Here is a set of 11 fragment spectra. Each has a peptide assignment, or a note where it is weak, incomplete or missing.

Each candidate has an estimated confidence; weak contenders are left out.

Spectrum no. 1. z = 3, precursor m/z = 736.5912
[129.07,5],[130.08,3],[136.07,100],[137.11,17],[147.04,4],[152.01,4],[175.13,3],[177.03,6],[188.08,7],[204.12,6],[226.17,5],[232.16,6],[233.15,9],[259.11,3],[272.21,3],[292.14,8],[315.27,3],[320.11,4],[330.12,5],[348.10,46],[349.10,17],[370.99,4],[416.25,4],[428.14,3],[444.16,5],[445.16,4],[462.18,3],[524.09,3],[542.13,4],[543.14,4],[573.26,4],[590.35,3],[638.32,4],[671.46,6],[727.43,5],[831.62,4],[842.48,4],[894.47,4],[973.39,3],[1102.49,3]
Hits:
#1 SS(ph)YEGDEEEEMDHQEEGK [tentative]
#2 S(ph)SYEGDEEEEMDHQEEGK [doubtful]
#3 SSY(ph)EGDEEEEMDHQEEGK [doubtful]
Protein: Ubiquitin carboxyl-terminal hydrolase 4 (Usp4, P35123)
Annotation (best match): y1-H2O at 129.07, immonium Y at 136.07, y1 at 147.04, y2 at 204.12, y3-H2O at 315.27, b3-H3PO4 at 320.11, y4-H2O at 444.16, y4 at 462.18, y5-NH3 at 573.26, y5 at 590.35, y6 at 727.43, y14^2+ at 831.62, y7 at 842.48, y8 at 973.39, y9 at 1102.49

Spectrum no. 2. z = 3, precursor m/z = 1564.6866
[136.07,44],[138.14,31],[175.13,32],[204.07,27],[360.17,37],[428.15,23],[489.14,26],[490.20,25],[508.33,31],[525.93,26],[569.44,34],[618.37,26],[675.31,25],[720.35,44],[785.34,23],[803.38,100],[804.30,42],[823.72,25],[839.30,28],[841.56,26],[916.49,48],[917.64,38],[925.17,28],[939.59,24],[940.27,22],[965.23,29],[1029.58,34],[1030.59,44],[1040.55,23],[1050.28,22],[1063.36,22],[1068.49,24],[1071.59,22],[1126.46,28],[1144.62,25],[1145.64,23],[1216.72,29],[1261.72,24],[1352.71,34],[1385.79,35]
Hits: none found

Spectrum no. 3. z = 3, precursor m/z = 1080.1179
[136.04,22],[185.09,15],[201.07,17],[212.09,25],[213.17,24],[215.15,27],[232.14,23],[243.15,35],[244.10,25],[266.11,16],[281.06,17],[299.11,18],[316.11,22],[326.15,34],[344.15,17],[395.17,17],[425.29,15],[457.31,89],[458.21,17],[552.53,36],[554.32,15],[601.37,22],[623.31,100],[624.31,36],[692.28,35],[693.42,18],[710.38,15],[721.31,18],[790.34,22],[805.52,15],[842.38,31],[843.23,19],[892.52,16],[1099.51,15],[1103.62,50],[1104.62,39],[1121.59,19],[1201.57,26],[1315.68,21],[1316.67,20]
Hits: unassigned

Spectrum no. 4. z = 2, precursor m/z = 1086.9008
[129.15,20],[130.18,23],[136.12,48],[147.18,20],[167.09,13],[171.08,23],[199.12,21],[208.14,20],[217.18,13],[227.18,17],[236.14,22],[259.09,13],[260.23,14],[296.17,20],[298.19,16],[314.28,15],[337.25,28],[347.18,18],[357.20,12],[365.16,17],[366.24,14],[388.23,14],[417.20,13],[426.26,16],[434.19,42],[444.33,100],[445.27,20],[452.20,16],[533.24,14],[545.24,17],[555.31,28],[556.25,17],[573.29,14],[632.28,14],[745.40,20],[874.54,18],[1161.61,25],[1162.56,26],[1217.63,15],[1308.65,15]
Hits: no confident match

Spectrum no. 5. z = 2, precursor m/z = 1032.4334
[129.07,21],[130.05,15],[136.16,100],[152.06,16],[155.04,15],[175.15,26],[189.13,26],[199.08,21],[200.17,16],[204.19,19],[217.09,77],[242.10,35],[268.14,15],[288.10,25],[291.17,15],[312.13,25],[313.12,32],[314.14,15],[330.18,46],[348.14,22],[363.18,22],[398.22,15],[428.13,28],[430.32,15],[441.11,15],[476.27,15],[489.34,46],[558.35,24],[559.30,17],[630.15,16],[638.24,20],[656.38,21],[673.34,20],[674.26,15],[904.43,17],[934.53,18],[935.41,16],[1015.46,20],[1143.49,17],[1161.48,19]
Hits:
#1 SELQAYIEQCQDS(ph)PTSGK [confident]
Protein: Mucolipin-1 (Mcoln1, Q99J21)
Annotation: y1-H2O at 129.07, immonium Y at 136.16, a2 at 189.13, b2-H2O at 199.08, y2 at 204.19, b2 at 217.09, y3 at 291.17, b3-H2O at 312.13, b3 at 330.18, a4 at 430.32, y5 at 489.34, y6-H3PO4 at 558.35, y6-H2O or y12-H3PO4^2+ at 638.24, y6 at 656.38, y7-H3PO4 at 673.34, y9-H3PO4 at 904.43, b8 at 934.53, y11-H3PO4 at 1161.48

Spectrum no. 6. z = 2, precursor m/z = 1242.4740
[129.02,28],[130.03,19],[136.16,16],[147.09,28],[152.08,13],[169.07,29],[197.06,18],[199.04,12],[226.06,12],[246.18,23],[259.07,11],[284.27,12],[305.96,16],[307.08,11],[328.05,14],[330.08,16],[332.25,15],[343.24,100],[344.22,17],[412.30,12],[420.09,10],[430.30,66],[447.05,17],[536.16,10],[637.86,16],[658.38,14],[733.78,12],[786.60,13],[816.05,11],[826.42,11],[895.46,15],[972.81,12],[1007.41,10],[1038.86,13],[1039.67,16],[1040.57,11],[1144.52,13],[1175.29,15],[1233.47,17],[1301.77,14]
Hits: no peptide assigned

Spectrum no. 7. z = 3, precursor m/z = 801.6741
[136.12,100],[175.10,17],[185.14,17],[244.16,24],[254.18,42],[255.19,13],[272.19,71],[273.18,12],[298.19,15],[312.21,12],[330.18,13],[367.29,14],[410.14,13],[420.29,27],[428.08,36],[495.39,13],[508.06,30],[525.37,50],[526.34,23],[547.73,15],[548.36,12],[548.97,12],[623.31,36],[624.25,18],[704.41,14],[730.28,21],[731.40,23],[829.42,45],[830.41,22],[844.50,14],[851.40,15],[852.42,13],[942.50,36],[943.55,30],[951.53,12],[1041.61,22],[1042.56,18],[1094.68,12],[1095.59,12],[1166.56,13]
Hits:
#1 RPPS(ph)PDVIVLS(ph)DSEQPSS(ph)PR [tentative]
#2 RPPS(ph)PDVIVLSDS(ph)EQPSS(ph)PR [tentative]
Protein: Transcriptional repressor p66 alpha (Gatad2a, Q8CHY6)
Annotation (best match): y1 at 175.10, b2 at 254.18, y2 at 272.19, y5^2+ at 312.21, b4-H3PO4 at 420.29, y5-H3PO4 at 525.37, y5 at 623.31, y5 13C at 624.25, b6 at 730.28, b7-H3PO4 or y12^2+ at 731.40, b7 at 829.42, b7 13C at 830.41, b8-H3PO4 at 844.50, b8 at 942.50, b9 at 1041.61, b9 13C at 1042.56

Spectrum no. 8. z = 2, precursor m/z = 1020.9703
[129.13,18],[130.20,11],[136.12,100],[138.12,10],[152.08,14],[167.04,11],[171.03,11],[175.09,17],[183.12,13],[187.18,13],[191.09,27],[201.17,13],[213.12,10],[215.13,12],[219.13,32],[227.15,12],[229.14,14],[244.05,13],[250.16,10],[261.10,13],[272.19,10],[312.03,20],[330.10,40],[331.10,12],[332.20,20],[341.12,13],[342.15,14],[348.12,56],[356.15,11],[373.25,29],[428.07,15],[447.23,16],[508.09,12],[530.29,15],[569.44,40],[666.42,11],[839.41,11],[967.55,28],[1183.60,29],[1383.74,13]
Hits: no confident match

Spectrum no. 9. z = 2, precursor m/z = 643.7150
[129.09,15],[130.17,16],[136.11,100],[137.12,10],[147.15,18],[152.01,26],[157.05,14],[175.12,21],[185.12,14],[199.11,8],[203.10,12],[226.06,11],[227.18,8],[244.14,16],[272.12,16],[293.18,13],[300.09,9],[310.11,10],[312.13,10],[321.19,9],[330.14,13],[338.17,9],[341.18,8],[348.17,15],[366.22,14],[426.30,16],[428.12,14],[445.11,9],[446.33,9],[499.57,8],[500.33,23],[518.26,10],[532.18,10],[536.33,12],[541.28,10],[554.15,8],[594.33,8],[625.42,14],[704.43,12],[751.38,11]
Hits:
#1 SDS(ph)DYDLS(ph)PK [fairly confident]
#2 S(ph)DSDYDLS(ph)PK [doubtful]
Protein: 3',5'-cyclic-AMP phosphodiesterase 4D (Pde4d, Q01063)
Annotation (best match): y1-H2O at 129.09, y1-NH3 at 130.17, immonium Y at 136.11, y1 at 147.15, a2 at 175.12, b2-H2O at 185.12, b2 at 203.10, y2 at 244.14, b3-H3PO4 at 272.12, y4-H3PO4 at 426.30, y5-H3PO4 at 541.28, y6-H3PO4 at 704.43

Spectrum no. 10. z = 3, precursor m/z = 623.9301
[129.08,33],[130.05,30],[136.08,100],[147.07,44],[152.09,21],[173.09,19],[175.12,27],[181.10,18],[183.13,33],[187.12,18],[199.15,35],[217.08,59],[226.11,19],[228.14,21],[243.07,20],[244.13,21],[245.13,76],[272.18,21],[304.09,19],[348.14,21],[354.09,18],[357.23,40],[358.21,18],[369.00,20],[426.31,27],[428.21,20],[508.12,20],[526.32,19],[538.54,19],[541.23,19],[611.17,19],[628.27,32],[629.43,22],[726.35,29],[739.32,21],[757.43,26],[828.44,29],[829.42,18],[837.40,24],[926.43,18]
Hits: unidentified

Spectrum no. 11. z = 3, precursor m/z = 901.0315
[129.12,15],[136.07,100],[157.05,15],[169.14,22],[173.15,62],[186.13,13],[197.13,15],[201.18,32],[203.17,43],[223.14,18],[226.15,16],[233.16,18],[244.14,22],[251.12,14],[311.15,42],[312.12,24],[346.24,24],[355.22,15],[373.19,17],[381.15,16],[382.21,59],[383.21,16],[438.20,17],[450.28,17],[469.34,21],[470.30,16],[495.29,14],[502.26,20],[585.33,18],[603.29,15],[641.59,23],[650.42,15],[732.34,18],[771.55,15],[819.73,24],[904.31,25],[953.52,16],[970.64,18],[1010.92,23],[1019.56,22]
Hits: unknown

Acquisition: organism=Mus musculus. The spectra were recorded on Orbitrap Fusion Lumos. Expect fragment mass errors of up to 0.5 m/z.